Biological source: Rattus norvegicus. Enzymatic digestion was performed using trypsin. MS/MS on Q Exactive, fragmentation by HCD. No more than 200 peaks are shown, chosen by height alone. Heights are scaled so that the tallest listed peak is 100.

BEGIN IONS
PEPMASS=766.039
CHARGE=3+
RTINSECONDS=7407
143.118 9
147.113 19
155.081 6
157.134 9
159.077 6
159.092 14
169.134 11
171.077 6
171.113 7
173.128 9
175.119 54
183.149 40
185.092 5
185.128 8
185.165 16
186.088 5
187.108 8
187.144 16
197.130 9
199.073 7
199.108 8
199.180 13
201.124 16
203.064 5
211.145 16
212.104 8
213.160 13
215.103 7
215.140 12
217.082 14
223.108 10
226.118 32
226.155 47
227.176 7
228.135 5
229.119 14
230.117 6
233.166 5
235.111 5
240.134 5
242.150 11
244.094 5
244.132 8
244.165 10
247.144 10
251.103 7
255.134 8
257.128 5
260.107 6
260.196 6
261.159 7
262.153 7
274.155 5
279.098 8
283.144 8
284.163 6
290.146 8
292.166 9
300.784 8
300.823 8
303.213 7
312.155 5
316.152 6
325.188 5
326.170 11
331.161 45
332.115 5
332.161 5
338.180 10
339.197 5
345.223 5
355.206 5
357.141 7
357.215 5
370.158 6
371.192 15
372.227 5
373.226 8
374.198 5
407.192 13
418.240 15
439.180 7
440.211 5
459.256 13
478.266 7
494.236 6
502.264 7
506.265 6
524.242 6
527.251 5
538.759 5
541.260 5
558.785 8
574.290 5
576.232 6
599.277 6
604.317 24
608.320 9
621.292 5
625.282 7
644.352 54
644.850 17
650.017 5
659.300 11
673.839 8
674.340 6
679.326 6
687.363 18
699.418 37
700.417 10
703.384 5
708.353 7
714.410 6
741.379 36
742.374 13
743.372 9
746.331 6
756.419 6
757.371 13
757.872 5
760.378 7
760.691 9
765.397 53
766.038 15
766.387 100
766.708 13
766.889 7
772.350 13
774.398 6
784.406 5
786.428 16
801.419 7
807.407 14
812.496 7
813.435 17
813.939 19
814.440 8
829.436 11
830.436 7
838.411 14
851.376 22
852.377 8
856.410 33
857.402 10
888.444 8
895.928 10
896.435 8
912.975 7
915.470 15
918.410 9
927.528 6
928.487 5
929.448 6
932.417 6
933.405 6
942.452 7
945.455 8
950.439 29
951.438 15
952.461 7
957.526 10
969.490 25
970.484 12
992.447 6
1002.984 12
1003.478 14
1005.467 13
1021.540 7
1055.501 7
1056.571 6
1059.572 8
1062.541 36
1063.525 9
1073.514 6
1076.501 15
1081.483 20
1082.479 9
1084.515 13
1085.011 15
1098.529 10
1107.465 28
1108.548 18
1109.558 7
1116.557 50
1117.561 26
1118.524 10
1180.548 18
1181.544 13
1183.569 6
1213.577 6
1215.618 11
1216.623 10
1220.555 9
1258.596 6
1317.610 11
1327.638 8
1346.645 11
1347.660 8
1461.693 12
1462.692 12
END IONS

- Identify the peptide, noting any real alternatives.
  KYDVDTLDMVFLDHWKDR
Assignment confidence: 0.99
Not ruled out: none

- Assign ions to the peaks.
  175.119  y1 +R
290.146  y2 +D
418.240  y3 +K
604.317  y4 +W
741.379  y5 +H
371.192  y5(2+)
856.410  y6 +D
969.490  y7 +L
1116.557  y8 +F
558.785  y8(2+)
1215.618  y9 +V
608.320  y9(2+)
1346.645  y10 +M
673.839  y10(2+)
1461.693  y11 +D
838.411  y13(2+) +TL
895.928  y14(2+) +D
945.455  y15(2+) +V
1002.984  y16(2+) +D
1084.515  y17(2+) +Y
292.166  b2 +KY
407.192  b3 +D
506.265  b4 +V
621.292  b5 +D
950.439  b8 +TLD
1081.483  b9 +M
1180.548  b10 +V
1327.638  b11 +F
952.461  y7-NH3
1098.529  y8-H2O
274.155  b2-H2O
932.417  b8-H2O
933.405  b8-NH3
478.266  a4
760.378  precursor-NH3(3+)
766.038  precursor(3+)
316.152  int. VDT
159.092  imm. W
674.340  y10(2+) M+1
896.435  y14(2+) M+1
951.438  b8 M+1
1003.478  y16(2+) M+1
1082.479  b9 M+1
1085.011  y17(2+) M+1
1117.561  y8 M+1
1181.544  b10 M+1
1216.623  y9 M+1
1462.692  y11 M+1

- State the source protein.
  Catechol O-methyltransferase (Comt, P22734), residues 172 to 189.

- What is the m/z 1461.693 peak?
  m/z 1461.693 is assigned as y11, that is, the last 11 residues (DMVFLDHWKDR), charge 1+.

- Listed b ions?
  b2, b3, b4, b5, b8, b9, b10 and b11.

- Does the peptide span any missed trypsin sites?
  Yes: after K1 and K16 (2 in all).